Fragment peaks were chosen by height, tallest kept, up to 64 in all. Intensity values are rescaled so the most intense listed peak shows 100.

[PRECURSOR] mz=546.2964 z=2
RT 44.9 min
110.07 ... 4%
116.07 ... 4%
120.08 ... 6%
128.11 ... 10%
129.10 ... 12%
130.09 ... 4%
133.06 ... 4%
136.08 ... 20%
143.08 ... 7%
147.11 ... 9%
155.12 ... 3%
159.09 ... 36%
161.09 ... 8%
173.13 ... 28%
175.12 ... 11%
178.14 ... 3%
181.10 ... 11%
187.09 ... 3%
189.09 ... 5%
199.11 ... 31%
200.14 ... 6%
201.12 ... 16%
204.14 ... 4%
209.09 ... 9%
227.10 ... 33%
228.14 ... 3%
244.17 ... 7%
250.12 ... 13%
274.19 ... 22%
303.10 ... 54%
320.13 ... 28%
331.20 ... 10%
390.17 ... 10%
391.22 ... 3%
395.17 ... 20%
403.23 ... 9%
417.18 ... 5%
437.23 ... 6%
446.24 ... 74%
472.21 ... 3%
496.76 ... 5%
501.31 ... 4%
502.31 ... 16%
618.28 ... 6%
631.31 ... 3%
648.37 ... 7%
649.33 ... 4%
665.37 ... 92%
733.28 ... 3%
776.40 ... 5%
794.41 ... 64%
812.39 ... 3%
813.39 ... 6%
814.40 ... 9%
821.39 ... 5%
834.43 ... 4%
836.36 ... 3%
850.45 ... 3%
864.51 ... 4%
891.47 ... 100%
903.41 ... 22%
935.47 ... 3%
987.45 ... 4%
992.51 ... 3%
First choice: VTPEYVQ[Deamidated]VR
Confidence in the match: 0.99
Could also be: none close
Modified residues: deamidation on Q7; Calculated mass: 1090.5659 Da; Matched intensity: 61%; Measured neutral mass: 1090.578 Da
Fragment ions:
136.08 Y immonium
173.13 a2
175.12 y1
181.10 internal-TP-H2O
199.11 internal-TP
201.12 b2
209.09 internal-PE-H2O
227.10 internal-PE
274.19 y2
390.17 internal-PEY
403.23 y3
437.23 y7-H2O(2+)
446.24 y7(2+)
496.76 y8(2+)
502.31 y4
618.28 internal-PEYVQ[Deamidated]
665.37 y5
776.40 y6-H2O
794.41 y6
891.47 y7
992.51 y8

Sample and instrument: Enzyme used for proteolysis: trypsin. Which instrument and fragmentation? Orbitrap Fusion Lumos and HCD.